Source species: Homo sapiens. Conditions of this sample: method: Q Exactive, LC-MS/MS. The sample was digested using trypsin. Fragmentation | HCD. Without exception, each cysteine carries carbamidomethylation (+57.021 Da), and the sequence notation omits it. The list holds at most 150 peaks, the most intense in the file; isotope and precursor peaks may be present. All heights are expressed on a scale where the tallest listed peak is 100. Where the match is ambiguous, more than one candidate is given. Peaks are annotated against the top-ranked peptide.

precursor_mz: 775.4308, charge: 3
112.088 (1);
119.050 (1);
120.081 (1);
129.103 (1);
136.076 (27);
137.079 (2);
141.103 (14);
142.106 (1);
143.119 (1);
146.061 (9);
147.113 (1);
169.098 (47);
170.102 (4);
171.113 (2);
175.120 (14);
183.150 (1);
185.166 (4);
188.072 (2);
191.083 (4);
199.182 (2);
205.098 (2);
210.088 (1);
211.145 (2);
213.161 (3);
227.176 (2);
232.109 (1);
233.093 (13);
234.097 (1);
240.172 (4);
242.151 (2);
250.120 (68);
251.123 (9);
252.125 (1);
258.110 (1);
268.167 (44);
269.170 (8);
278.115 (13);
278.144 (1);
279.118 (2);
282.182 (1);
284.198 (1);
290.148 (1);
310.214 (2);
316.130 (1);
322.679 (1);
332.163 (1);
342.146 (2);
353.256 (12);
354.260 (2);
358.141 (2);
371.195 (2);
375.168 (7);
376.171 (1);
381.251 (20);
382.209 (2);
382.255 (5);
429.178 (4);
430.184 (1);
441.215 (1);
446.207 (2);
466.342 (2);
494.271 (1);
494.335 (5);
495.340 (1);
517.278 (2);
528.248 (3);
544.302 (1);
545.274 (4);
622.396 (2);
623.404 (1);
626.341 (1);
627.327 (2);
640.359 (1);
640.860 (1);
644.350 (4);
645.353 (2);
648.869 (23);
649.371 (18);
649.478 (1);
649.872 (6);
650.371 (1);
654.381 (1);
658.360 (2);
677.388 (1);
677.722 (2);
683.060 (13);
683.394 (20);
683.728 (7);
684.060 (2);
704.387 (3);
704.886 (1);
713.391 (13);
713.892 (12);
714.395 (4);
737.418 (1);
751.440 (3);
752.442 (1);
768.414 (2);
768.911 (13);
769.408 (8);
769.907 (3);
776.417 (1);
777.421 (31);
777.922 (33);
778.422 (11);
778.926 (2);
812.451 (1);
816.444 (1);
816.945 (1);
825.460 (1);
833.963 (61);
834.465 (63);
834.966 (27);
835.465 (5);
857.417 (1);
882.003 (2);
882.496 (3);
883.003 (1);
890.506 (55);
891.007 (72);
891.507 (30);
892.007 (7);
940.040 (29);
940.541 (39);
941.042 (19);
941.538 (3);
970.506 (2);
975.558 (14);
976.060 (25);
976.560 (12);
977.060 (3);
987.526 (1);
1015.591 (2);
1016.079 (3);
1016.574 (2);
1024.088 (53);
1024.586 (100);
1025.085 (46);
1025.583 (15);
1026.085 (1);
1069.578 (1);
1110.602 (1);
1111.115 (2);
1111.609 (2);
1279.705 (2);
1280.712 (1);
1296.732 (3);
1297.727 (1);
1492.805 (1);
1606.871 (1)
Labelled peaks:
- y1, 175.120
- y2, 290.148
- y5, 644.350
- y5++, 322.679
- y8, 987.526
- y8++, 494.271
- y11, 1296.732
- y11++, 648.869
- y12++, 713.391
- y13++, 777.421
- y14++, 833.963
- y15++, 890.506
- y16++, 940.040
- y17++, 975.558
- y18++, 1024.088
- y18+++, 683.060
- y19+++, 737.418
- b2, 278.115
- b3, 375.168
- b4, 446.207
- b5, 545.274
- b6, 658.360
- y5-H2O, 626.341
- y5-NH3, 627.327
- y7-NH3, 857.417
- y8-NH3, 970.506
- y9-NH3, 1069.578
- y11-NH3, 1279.705
- y11-NH3++, 640.359
- y12-H2O++, 704.387
- y13-H2O++, 768.414
- y13-NH3++, 768.911
- b3-NH3, 358.141
- b4-NH3, 429.178
- b5-NH3, 528.248
- a2, 250.120
- a5, 517.278
- internal PA-CO, 141.103
- internal AV-CO, 143.119
- internal PA, 169.098
- internal AV, 171.113
- internal PL-CO, 183.150
- internal VI-CO, 185.166
- internal II-CO, 199.182
- internal PL, 211.145
- internal VI, 213.161
- internal II, 227.176
- internal IQ, 242.151
- internal QE, 258.110
- internal PAV, 268.167
- internal AVI, 284.198
- internal PLV, 310.214
- internal YPA, 332.163
- internal IQE, 371.195
- internal PAVI, 381.251
- internal PAVII, 494.335
- internal PAVIIQ, 622.396
- imm(R-NH3), 112.088
- imm(Y), 136.076
- imm(Y) iso1, 137.079
- internal PA-CO iso1, 142.106
- internal PA iso1, 170.102
- a2 iso1, 251.123
- a2 iso2, 252.125
- internal PAV iso1, 269.170
- b2 iso1, 279.118
- b3 iso1, 376.171
- internal PAVI iso1, 382.255
- b4-NH3 iso1, 430.184
- internal PAVII iso1, 495.340
- internal PAVIIQ iso1, 623.404
- y11-NH3++ iso1, 640.860
- y5 iso1, 645.353
- y11++ iso1, 649.371
- y11++ iso2, 649.872
- y11++ iso3, 650.371
- y18+++ iso1, 683.394
- y18+++ iso2, 683.728
- y18+++ iso3, 684.060
- y12-H2O++ iso1, 704.886
- y12++ iso1, 713.892
- y12++ iso2, 714.395
- y13-NH3++ iso1, 769.408
- y13-NH3++ iso2, 769.907
- y13++ iso1, 777.922
- y13++ iso2, 778.422
- y13++ iso3, 778.926
- y14++ iso1, 834.465
- y14++ iso2, 834.966
- y14++ iso3, 835.465
- y15++ iso1, 891.007
- y15++ iso2, 891.507
- y15++ iso3, 892.007
- y16++ iso1, 940.541
- y16++ iso2, 941.042
- y16++ iso3, 941.538
- y17++ iso1, 976.060
- y17++ iso2, 976.560
- y17++ iso3, 977.060
- y18++ iso1, 1024.586
- y18++ iso2, 1025.085
- y18++ iso3, 1025.583
- y11-NH3 iso1, 1280.712
- y11 iso1, 1297.727
Candidate: NYPAVIIQEPLVLTEPTRN[Deamidated]R, probability 0.99
Chemical formula: C104H170N28O32
Error: +7.3 ppm
Cleavages seen: 13 of 19
Neutral mass: 2323.271 Da
Residues whose order the peaks leave open: P10-V12, L13-E15, P16-R18